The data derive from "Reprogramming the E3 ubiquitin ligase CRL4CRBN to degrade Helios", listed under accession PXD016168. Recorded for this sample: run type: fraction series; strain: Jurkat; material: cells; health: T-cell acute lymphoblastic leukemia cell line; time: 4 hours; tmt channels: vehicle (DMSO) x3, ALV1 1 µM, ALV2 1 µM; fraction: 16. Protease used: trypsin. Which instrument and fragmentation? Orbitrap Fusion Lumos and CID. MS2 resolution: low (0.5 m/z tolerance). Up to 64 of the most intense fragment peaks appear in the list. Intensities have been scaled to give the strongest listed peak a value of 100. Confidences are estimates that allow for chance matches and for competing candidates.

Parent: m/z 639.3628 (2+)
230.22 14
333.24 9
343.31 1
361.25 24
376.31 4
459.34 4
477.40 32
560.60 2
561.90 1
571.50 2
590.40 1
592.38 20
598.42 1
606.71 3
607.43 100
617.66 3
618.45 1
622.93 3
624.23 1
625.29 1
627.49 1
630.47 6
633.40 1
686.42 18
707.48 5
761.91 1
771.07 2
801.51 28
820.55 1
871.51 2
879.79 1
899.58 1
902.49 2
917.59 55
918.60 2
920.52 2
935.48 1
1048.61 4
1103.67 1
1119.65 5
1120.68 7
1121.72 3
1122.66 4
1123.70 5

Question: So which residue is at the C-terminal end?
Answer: Lysine, i.e. K.

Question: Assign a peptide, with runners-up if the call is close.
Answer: [+229.1629]-MPLDDTK[+229.1629]
Match confidence: very strong

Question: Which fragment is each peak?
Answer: 376.31 y1+ +K[+229.1629] | 477.40 y2+ +T | 592.38 y3+ +D | 707.48 y4+ +D | 917.59 y6+ +PL | 361.25 b1+ +[+229.1629]-M | 571.50 b3+ +PL | 686.42 b4+ +D | 801.51 b5+ +D | 902.49 b6+ +T | 333.24 a1+ | 630.47 parent-H2O++ | 918.60 y6+ isotope

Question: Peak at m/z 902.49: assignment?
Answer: You are looking at b6+ at m/z 902.49, which corresponds to the first 6 residues (MPLDDT), charge 1+.